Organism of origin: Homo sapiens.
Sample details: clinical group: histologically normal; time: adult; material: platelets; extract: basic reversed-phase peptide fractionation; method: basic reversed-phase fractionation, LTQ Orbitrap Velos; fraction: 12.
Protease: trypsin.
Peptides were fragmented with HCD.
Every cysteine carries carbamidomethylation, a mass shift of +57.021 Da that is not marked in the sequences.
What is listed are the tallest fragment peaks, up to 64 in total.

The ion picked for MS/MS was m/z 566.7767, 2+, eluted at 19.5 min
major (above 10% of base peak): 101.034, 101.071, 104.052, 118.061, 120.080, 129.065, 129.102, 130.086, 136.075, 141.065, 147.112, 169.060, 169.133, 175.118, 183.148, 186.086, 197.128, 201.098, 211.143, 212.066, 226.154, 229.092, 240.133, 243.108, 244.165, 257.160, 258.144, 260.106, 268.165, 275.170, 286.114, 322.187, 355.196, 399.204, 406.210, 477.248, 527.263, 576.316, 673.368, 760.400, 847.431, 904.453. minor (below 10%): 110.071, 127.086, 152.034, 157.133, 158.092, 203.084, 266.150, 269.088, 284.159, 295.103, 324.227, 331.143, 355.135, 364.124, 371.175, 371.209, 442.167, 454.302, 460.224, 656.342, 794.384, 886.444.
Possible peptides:
- [Carbamyl]-GQGSSPVAMQK - 99%
Error: +4.0 ppm
Cleavages seen: 10 of 10
Observed mass: 1131.539 Da
Interpreted peaks:
* 147.112 = y1
* 275.170 = y2
* 406.210 = y3
* 477.248 = y4
* 576.316 = y5
* 673.368 = y6
* 760.400 = y7
* 847.431 = y8
* 904.453 = y9
* 101.034 = b1
* 229.092 = b2
* 286.114 = b3
* 129.102 = y1-H2O
* 130.086 = y1-NH3
* 257.160 = y2-H2O
* 258.144 = y2-NH3
* 460.224 = y4-NH3
* 656.342 = y6-NH3
* 886.444 = y9-H2O
* 212.066 = b2-NH3
* 269.088 = b3-NH3
* 355.135 = b4-H2O
* 442.167 = b5-H2O
* 201.098 = a2
* 158.092 = int. QG-CO
* 169.133 = int. PV-CO
* 186.086 = int. QG
* 197.128 = int. PV
* 203.084 = int. AM
* 260.106 = int. MQ
* 266.150 = int. SPV-H2O
* 268.165 = int. PVA
* 284.159 = int. SPV
* 331.143 = int. AMQ
* 355.196 = int. SPVA
* 399.204 = int. PVAM
* 527.263 = int. PVAMQ
* 101.071 = imm Q
* 104.052 = imm M